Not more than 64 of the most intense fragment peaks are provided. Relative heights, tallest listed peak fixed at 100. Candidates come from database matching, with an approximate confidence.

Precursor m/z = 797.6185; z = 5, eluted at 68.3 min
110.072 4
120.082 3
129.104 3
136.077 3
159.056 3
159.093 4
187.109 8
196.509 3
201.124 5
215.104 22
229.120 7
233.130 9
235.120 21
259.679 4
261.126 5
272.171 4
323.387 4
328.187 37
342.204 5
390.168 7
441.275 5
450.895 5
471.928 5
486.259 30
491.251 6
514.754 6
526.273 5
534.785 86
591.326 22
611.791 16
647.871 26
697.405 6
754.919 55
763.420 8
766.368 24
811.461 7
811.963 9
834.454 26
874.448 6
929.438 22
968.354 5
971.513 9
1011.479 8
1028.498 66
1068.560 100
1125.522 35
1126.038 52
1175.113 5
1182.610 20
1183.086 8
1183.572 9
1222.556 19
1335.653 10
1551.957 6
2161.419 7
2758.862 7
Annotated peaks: y9 at 1068.560 | y9++ at 534.785 | b9 at 1028.498 | y13++ at 754.919 | int. LDV at 328.187 | b19++ at 1125.522 | y8++ at 486.259 | y7 at 834.454 | y11++ at 647.871 | b7 at 766.368 | int. DV at 215.104 | y10++ at 591.326 | b8 at 929.438 | int. PH at 235.120 | y14++ isotope at 811.963 | int. PY-CO at 233.130 | y8 at 971.513 | b17++ at 1011.479 | int. DV-CO at 187.109 | y6 at 763.420 | int. LD at 229.120 | int. PYE at 390.168 | y14++ at 811.461 | y12++ at 697.405 | b9++ at 514.754 | int. PY at 261.126 | int. LDL at 342.204 | y9-NH3++ at 526.273 | int. LD-CO at 201.124 | int. LLDV at 441.275 | y2 at 272.171 | immonium H at 110.072 | immonium W at 159.093 | immonium F at 120.082 | immonium Y at 136.077
Shortlist:
#1 GNWATHVYVPYEAKEEFLDLLDVLLPHAQTYVPR (high, 90%)
Mods: none | Molecular formula: C187H275N45O52 | Error: +7.6 ppm | Intensity explained: 77% | Backbone bonds with an ion: 15 of 33 | Protein match: U6 snRNA phosphodiesterase 1 (USB1, Q9BQ65) | Species: Homo sapiens

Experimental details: Material from Homo sapiens was analysed. Protease for the digest: trypsin. Tandem mass spectra were obtained by HCD.